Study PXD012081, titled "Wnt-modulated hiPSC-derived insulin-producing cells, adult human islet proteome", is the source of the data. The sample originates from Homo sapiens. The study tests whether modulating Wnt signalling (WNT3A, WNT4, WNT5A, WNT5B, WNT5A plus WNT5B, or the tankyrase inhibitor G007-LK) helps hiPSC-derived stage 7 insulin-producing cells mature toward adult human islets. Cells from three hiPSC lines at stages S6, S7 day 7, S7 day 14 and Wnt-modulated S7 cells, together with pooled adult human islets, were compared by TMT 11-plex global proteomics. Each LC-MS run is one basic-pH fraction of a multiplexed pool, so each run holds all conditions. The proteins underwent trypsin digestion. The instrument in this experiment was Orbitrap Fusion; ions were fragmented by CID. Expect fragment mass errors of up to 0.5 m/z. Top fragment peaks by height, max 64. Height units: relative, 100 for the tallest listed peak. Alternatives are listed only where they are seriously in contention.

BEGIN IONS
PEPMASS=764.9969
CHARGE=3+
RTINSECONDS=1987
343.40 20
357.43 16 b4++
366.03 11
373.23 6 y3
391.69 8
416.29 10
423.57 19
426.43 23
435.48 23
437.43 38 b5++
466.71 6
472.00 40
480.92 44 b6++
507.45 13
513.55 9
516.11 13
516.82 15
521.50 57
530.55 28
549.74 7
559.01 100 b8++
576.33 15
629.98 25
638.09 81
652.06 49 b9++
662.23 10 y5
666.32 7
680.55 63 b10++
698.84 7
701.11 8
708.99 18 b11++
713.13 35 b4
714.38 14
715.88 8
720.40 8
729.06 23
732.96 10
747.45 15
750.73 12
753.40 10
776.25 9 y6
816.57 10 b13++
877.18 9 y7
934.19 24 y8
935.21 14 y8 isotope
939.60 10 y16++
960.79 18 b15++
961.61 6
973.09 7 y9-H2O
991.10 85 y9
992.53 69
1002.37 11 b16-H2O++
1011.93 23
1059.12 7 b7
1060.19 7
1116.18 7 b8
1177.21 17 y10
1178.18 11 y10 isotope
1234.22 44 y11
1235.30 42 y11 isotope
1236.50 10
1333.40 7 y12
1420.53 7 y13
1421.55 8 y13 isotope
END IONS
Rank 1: [TMT6plex]-GEC[Carbamidomethyl]HC[Carbamidomethyl]SVGWGGTNC[Carbamidomethyl]ETPR
P(correct): 99%
Elemental formula: C89[13C]4H142N29[15N]O32S3
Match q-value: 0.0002
Species: Homo sapiens
Observed mass: 2291.969 Da
Residues the ladder does not order: G1-E2, C3-H4, C14-E15, T16-R18